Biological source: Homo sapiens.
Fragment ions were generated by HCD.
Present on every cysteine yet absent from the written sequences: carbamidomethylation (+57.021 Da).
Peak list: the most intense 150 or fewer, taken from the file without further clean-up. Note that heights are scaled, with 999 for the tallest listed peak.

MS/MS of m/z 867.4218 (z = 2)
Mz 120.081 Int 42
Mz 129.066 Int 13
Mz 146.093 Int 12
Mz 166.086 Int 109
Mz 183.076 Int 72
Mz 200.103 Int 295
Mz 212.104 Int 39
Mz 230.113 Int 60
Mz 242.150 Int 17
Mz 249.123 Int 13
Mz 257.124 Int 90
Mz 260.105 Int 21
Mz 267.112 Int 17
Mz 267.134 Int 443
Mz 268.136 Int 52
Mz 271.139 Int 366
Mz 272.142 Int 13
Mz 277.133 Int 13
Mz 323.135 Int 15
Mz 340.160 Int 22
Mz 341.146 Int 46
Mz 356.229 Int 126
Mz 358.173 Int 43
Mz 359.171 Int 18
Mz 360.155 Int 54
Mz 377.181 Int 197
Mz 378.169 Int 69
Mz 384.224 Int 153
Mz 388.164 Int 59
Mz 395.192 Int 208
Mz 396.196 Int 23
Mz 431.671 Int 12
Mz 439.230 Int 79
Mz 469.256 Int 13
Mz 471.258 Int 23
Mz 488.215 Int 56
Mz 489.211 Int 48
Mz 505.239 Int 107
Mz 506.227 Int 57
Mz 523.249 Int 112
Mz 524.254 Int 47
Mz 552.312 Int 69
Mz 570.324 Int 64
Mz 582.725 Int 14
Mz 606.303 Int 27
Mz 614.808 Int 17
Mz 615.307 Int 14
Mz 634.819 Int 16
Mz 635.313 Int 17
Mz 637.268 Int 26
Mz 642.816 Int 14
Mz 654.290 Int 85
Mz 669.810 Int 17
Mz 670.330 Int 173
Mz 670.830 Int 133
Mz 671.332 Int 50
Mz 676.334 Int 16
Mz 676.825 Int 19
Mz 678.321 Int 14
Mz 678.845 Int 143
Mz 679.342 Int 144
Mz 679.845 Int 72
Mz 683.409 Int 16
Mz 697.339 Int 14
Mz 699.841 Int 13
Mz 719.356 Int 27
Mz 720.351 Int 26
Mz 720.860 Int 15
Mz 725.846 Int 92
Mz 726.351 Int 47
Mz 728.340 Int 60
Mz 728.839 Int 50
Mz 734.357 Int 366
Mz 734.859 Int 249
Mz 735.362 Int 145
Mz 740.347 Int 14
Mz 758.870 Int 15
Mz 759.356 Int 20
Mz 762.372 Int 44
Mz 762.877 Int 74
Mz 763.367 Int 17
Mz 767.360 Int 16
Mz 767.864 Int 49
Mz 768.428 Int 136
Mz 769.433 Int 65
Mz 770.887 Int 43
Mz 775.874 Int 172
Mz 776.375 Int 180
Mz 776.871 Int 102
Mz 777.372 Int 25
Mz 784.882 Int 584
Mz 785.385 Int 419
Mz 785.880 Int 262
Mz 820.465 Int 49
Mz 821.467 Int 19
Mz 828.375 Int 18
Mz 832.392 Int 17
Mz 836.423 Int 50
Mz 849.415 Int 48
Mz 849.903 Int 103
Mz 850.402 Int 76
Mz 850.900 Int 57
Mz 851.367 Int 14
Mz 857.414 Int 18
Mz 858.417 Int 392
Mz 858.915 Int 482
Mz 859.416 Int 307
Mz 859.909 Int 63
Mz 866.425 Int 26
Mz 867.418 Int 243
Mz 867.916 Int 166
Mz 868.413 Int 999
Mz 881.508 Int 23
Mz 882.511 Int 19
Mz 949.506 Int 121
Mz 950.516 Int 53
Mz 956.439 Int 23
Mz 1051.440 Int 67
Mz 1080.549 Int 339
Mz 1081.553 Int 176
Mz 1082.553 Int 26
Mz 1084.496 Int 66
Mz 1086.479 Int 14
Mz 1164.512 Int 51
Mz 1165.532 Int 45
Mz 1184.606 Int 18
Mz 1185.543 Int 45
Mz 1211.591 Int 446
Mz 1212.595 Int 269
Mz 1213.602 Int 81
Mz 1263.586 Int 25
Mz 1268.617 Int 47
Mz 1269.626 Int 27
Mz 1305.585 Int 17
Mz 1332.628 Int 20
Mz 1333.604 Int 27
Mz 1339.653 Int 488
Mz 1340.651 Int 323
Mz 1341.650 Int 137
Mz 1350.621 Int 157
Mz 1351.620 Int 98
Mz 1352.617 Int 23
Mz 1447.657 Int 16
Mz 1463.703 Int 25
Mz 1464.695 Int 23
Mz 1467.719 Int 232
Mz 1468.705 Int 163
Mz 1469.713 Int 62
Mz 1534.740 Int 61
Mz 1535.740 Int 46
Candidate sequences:
* AQAISVLHEMMQQTF (prob. 0.99)
Calculated monoisotopic mass: 1732.8277 Da | Protein match: Interferon alpha-14 (IFNA14, P01570) | Species: Homo sapiens
Assignments: 120.08 is imm. F, 166.09 is y1, 183.08 is b2-NH3, 200.10 is b2, 212.10 is QT-H2O internal, 230.11 is QT internal, 249.12 is y2-H2O, 257.12 is QQ internal, 260.11 is MQ internal, 267.13 is y2, 268.14 is y2 iso1, 271.14 is b3, 272.14 is b3 iso1, 340.16 is QQT-H2O internal, 356.23 is a4, 358.17 is QQT internal, 377.18 is y3-H2O, 378.17 is y3-NH3, 384.22 is b4, 388.16 is MQQ internal, 395.19 is y3, 396.20 is y3 iso1, 471.26 is b5, 489.21 is MQQT internal, 505.24 is y4-H2O, 506.23 is y4-NH3, 523.25 is y4, 524.25 is y4 iso1, 552.31 is b6-H2O, 570.32 is b6, 606.30 is b11^2, 637.27 is y5-NH3, 654.29 is y5, 670.33 is b12^2, 670.83 is b12^2 iso1, 671.33 is b12^2 iso2, 683.41 is b7, 725.85 is b13-NH3^2, 726.35 is b13-NH3^2 iso1, 734.36 is b13^2, 734.86 is b13^2 iso1, 735.36 is b13^2 iso2, 758.87 is y13-H2O^2, 759.36 is y13-NH3^2, 775.87 is b14-H2O^2, 776.38 is b14-NH3^2, 776.87 is b14-NH3^2 iso1, 777.37 is b14-NH3^2 iso2, 784.88 is b14^2, 785.39 is b14^2 iso1, 785.88 is b14^2 iso2, 820.47 is b8, 821.47 is b8 iso1, 858.42 is precursor-H2O^2, 858.92 is precursor-NH3^2, 859.42 is precursor-NH3^2 iso1, 867.42 is precursor^2, 867.92 is precursor^2 iso1, 949.51 is b9, 950.52 is b9 iso1, 1051.44 is y8, 1080.55 is b10, 1081.55 is b10 iso1, 1082.55 is b10 iso2, 1164.51 is y9, 1211.59 is b11, 1212.60 is b11 iso1, 1213.60 is b11 iso2, 1263.59 is y10, 1333.60 is y11-NH3, 1339.65 is b12, 1340.65 is b12 iso1, 1341.65 is b12 iso2, 1350.62 is y11, 1351.62 is y11 iso1, 1352.62 is y11 iso2, 1463.70 is y12, 1464.70 is y12 iso1, 1467.72 is b13, 1534.74 is y13, 1535.74 is y13 iso1